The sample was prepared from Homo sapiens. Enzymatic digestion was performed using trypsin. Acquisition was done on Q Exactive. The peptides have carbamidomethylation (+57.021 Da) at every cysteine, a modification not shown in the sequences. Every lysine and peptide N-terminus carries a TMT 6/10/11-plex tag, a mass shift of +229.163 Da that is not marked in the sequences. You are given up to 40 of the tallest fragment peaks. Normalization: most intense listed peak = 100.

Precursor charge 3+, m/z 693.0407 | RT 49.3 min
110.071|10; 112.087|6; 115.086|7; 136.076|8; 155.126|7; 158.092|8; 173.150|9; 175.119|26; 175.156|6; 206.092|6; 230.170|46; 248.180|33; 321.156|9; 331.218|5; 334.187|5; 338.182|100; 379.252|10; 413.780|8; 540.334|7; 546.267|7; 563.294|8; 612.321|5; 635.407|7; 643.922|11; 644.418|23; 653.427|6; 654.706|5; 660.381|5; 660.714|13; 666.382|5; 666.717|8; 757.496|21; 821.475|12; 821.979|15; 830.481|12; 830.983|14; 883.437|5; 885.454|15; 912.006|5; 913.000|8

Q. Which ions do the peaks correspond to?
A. [(175.119, "y1 +R"), (338.182, "y2 +Y"), (563.294, "y9++"), (331.218, "b1 +T"), (158.092, "y1-NH3"), (321.156, "y2-NH3"), (883.437, "y7-NH3"), (757.496, "b3-H3PO4"), (379.252, "b3-H3PO4++"), (540.334, "b6-H3PO4++"), (821.475, "b11-H3PO4++"), (660.381, "p-H3PO4+++"), (112.087, "immonium R-NH3"), (136.076, "immonium Y"), (230.170, "intact tag"), (821.979, "b11-H3PO4++ isotope")]

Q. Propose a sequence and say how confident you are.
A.
1. TKS[+79.9663]PPQPPRPDYR [high, 98%]

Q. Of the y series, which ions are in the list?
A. y1, y2 and y9.

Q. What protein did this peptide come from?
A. SH2 domain-containing adapter protein B (SHB, Q15464), residues 16 to 28.